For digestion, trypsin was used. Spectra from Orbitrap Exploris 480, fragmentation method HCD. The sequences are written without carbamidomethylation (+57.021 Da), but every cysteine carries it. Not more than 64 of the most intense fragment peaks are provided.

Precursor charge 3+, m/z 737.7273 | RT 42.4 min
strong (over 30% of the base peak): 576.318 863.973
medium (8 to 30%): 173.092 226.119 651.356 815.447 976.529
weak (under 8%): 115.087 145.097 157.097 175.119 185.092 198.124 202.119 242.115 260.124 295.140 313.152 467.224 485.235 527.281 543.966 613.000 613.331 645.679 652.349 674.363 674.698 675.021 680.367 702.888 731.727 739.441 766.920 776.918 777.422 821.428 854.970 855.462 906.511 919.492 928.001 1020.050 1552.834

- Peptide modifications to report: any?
  No modification to report.

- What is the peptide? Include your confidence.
  TASPQPPQLSNLRPPSHIDR
Conf.: 0.99

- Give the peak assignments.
  145.097	a2
157.097	internal SP-28
173.092	b2
175.119	y1
185.092	internal SP
198.124	internal PQ-28
202.119	y3(2+)
226.119	internal PQ
242.115	b3-18
260.124	b3
295.140	internal SPQ-18
313.152	internal SPQ
467.224	b5-18
485.235	b5
651.356	y17(3+)
680.367	y18(3+)
702.888	y12(2+)
731.727	parent-18(3+)
766.920	y13(2+)
815.447	y14(2+)
821.428	y7
854.970	y15-18(2+)
855.462	y15-17(2+)
863.973	y15(2+)
919.492	y16-17(2+)
928.001	y16(2+)
976.529	y17(2+)
1020.050	y18(2+)